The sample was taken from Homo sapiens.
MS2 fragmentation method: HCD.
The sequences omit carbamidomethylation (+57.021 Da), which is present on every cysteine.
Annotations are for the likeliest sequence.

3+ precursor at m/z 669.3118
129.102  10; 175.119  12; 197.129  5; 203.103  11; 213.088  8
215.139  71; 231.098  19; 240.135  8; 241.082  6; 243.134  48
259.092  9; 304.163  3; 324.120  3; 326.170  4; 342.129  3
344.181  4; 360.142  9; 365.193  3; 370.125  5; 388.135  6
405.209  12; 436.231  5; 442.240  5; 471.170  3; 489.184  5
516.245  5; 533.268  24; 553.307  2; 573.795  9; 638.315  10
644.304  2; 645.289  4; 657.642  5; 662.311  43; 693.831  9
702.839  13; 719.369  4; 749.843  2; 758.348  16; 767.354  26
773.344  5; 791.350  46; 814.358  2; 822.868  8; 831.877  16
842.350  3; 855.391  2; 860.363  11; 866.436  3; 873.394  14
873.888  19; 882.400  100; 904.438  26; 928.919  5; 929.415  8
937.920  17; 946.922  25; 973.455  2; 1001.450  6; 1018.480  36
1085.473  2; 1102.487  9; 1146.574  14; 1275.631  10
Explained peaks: 175.119 y1; 304.163 y2; 405.209 y3; 533.268 y4; 662.311 y5; 791.350 y6; 904.438 y7; 1018.480 y8; 1146.574 y9; 573.795 y9²⁺; 638.315 y10²⁺; 702.839 y11²⁺; 767.354 y12²⁺; 831.877 y13²⁺; 882.400 y14²⁺; 946.922 y15²⁺; 243.134 b2; 344.181 b3; 1102.487 b9; 516.245 y4-NH3; 644.304 y5-H2O; 645.289 y5-NH3; 773.344 y6-H2O; 1001.450 y8-NH3; 693.831 y11-H2O²⁺; 758.348 y12-H2O²⁺; 822.868 y13-H2O²⁺; 873.394 y14-H2O²⁺; 873.888 y14-NH3²⁺; 937.920 y15-H2O²⁺; 326.170 b3-H2O; 842.350 b7-H2O; 1085.473 b9-NH3; 215.139 a2; 203.103 int. ET-CO; 213.088 int. ET-H2O; 231.098 int. ET; 241.082 int. EE-H2O; 259.092 int. EE; 342.129 int. ETE-H2O; 360.142 int. ETE; 370.125 int. EEE-H2O; 388.135 int. EEE; 489.184 int. ETEE
Potential peptides:
- LETEEEEKNLEEQTER | 99%
Modifications: none
Backbone bonds with an ion: 15 of 15
Source protein: G protein-activated inward rectifier potassium channel 2 (KCNJ6, P48051)
Position in protein: 395-410
Protein's organism: Homo sapiens
Order taken from the database: none